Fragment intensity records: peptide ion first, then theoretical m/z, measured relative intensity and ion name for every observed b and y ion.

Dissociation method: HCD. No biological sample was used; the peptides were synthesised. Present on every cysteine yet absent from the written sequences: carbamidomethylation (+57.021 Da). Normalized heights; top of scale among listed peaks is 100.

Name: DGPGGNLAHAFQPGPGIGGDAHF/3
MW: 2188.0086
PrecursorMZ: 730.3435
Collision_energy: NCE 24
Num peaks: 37
166.086 3 y1
173.056 1 b2
270.108 2 b3
303.145 3 y2
327.130 5 b4
374.182 5 y3
384.151 3 b5
435.709 30 y9^2
464.220 2 y10^2
512.746 100 y11^2
519.244 4 b11^2
546.231 3 y5
576.775 4 y12^2
583.273 27 b12^2
603.252 21 y6
611.278 2 b7
631.799 2 b13^2
660.310 11 b14^2
716.336 4 y7
737.347 2 b16^2
754.357 3 y15^2
773.358 5 y8
789.876 3 y16^2
793.889 3 b17^2
819.374 2 b9
846.418 3 y17^2
870.410 22 y9
890.411 3 b10
903.440 3 y18^2
927.432 9 y10
931.950 6 y19^2
960.461 6 y20^2
1008.987 2 y21^2
1024.485 40 y11
1037.480 9 b11
1165.538 27 b12
1319.613 3 b14

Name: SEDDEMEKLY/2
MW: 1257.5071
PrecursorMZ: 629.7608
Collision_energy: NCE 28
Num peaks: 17
182.081 78 y1
217.082 92 b2
295.165 28 y2
332.109 31 b3
423.260 35 y3
447.136 18 b4
552.303 24 y4
576.178 14 b5
683.343 34 y5
707.219 12 b6
812.386 18 y6
836.261 27 b7
927.413 26 y7
964.356 21 b8
1042.440 100 y8
1077.440 59 b9
1171.482 3 y9

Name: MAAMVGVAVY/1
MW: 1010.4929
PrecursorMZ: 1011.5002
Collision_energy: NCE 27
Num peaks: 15
182.081 1 y1
203.085 7 b2
274.122 48 b3
281.150 8 y2
352.187 4 y3
405.162 48 b4
451.255 2 y4
504.231 41 b5
508.277 3 y5
561.252 84 b6
607.345 9 y6
660.321 71 b7
731.358 100 b8
738.385 2 y7
830.426 18 b9

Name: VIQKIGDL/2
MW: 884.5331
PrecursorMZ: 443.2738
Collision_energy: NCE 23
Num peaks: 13
132.102 6 y1
213.160 36 b2
247.129 2 y2
337.198 4 y6^2
341.218 4 b3
377.727 2 b7^2
393.740 20 y7^2
417.234 2 y4
545.329 16 y5
582.397 2 b5
673.388 100 y6
754.446 7 b7
786.472 16 y7

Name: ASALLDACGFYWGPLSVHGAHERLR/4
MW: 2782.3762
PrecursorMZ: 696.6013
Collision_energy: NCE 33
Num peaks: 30
159.076 6 b2
175.119 9 y1
230.114 7 b3
288.203 2 y2
343.198 11 b4
419.736 3 y7^2
444.304 4 y3
456.282 3 b5
457.925 5 y12^3
476.932 2 y13^3
488.265 7 y8^2
537.799 4 y9^2
571.309 3 b6
581.315 18 y10^2
637.857 8 y11^2
642.346 2 b7
686.384 44 y12^2
714.895 100 y13^2
807.934 66 y14^2
838.464 3 y7
859.398 4 b9
889.466 37 y15^2
963.000 9 y16^2
975.523 2 y8
991.511 25 y17^2
1006.466 3 b10
1071.526 6 y18^2
1107.045 5 y19^2
1164.558 4 y20^2
1169.530 1 b11

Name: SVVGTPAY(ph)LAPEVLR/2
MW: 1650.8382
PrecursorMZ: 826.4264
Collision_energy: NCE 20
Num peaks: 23
175.119 2 y1
187.108 7 b2
286.176 9 b3
288.203 3 y2
343.198 3 b4
387.271 2 y3
444.245 38 b5
604.807 90 y10^2
613.367 35 y5
655.331 17 y11^2
683.842 27 y12^2
684.404 7 y6
733.376 60 y13^2
797.488 9 y7
855.365 3 b8
968.449 5 b9
1039.486 14 b10
1040.518 7 y8
1111.555 3 y9
1208.608 100 y10
1309.655 4 y11
1366.677 12 y12
1477.734 1 b14

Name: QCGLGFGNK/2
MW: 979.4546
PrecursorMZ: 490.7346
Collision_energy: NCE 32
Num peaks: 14
147.113 28 y1
233.126 3 y4^2
261.156 17 y2
289.096 6 b2
318.177 46 y3
346.118 2 b3
426.705 2 y8^2
465.246 23 y4
522.267 100 y5
635.351 17 y6
692.373 74 y7
720.313 2 b7
834.356 3 b8
852.403 11 y8

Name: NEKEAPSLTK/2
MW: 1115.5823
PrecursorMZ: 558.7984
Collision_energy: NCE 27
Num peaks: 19
147.113 28 y1
244.093 37 b2
248.160 34 y2
361.245 2 y3
372.188 9 b3
437.256 82 y8^2
448.277 2 y4
485.746 7 b9^2
501.230 28 b4
501.777 35 y9^2
545.329 43 y5
572.267 19 b5
616.366 55 y6
669.320 1 b6
745.409 100 y7
756.352 7 b7
869.436 20 b8
873.504 68 y8
970.484 15 b9

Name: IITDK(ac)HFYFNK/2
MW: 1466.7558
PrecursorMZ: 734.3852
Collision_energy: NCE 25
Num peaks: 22
147.113 9 y1
227.175 23 b2
261.156 16 y2
328.223 5 b3
408.224 13 y3
443.250 5 b4
513.264 9 y7^2
570.777 5 y8^2
571.287 15 y4
613.356 4 b5
621.301 100 y9^2
677.843 29 y10^2
718.356 12 y5
750.414 10 b6
855.415 16 y6
897.483 12 b7
1025.520 13 y7
1060.546 15 b8
1140.547 12 y8
1207.615 15 b9
1241.595 67 y9
1321.658 11 b10

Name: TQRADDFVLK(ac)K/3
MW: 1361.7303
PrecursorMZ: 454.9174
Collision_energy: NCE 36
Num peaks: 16
147.113 10 y1
193.611 2 b3^2
215.655 2 y3^2
230.114 5 b2
317.218 62 y2
344.156 5 b6^2
386.215 6 b3
430.302 51 y3
457.252 2 b4
529.371 21 y4
567.319 2 y9^2
572.279 14 b5
676.439 4 y5
687.306 100 b6
834.374 24 b7
933.442 2 b8

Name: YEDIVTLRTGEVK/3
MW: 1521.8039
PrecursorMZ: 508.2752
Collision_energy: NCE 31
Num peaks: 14
147.113 35 y1
246.181 32 y2
293.113 24 b2
408.140 13 b3
452.267 12 y8^2
501.801 31 y9^2
533.293 3 y5
558.343 24 y10^2
615.856 100 y11^2
680.378 51 y12^2
689.394 6 y6
802.478 5 y7
903.526 15 y8
1002.594 10 y9

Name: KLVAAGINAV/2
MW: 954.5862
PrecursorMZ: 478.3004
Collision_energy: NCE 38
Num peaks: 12
118.086 59 y1
189.123 38 y2
242.186 8 b2
270.679 1 b6^2
303.166 4 y3
341.255 22 b3
412.292 17 b4
483.329 25 b5
540.350 100 b6
653.434 58 b7
767.477 34 b8
838.515 7 b9

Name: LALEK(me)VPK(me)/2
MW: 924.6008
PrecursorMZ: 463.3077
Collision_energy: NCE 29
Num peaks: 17
161.128 12 y1
185.128 35 b2
250.184 2 y4^2
258.181 36 y2
298.213 6 b3
314.705 6 y5^2
357.250 10 y3
371.247 83 y6^2
406.766 100 y7^2
427.255 5 b4
499.360 21 y4
569.366 4 b5
628.403 30 y5
668.434 30 b6
741.487 56 y6
765.487 6 b7
812.524 28 y7

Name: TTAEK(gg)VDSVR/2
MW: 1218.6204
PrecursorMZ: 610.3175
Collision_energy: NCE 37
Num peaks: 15
175.119 15 y1
203.103 22 b2
274.140 4 b3
274.187 7 y2
361.219 58 y3
403.182 6 b4
409.230 17 y6^2
473.751 6 y7^2
476.246 75 y4
509.270 10 y8^2
575.315 100 y5
817.453 72 y6
946.495 63 y7
1017.532 91 y8
1118.580 7 y9